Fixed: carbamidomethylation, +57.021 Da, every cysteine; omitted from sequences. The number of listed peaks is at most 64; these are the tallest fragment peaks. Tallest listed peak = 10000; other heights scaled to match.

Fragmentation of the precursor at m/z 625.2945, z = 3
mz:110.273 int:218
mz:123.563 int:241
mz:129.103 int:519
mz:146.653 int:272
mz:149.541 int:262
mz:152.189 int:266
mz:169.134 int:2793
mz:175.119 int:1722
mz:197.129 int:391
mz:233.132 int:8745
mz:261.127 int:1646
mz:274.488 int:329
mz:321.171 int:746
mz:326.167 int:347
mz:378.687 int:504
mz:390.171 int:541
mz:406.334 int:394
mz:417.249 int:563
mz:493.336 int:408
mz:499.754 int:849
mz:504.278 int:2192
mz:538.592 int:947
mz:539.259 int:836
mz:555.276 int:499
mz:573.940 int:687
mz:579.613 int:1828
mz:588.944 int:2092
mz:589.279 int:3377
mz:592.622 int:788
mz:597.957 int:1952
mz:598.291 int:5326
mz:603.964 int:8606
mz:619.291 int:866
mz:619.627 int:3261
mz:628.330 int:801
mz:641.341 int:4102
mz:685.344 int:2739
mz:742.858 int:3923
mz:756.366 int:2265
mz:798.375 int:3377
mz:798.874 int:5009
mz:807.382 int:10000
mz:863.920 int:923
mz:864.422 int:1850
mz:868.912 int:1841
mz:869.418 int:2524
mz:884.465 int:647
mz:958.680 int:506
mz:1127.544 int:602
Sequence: M(+15.99)IEDNKENKDHSLER - 99%
Elemental formula: C75H124N24O30S
Theoretical neutral mass: 1872.8636 Da
Explained intensity: 71%
Backbone bonds with an ion: 13 of 14
Observed mass: 1872.862 Da
Order taken from the database: L13-E14
Matched peaks:
175.12 y1
417.25 y3
504.28 y4
641.34 y5
321.17 y5 2+
756.37 y6
378.69 y6 2+
884.47 y7
499.75 y8 2+
1127.54 y9
628.33 y10 2+
685.34 y11 2+
742.86 y12 2+
807.38 y13 2+
538.59 y13 3+
863.92 y14 2+
261.13 b2
390.17 b3
555.28 y9-H2O 2+
798.38 y13-H2O 2+
798.87 y13-NH3 2+
197.13 b2-CH4SO
233.13 a2
603.96 precursor-CH4SO 3+
619.29 precursor-H2O 3+
619.63 precursor-NH3 3+
864.42 y14 2+ isotope

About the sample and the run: Organism: Homo sapiens. The proteins were cleaved with trypsin. The spectra were recorded with HCD fragmentation.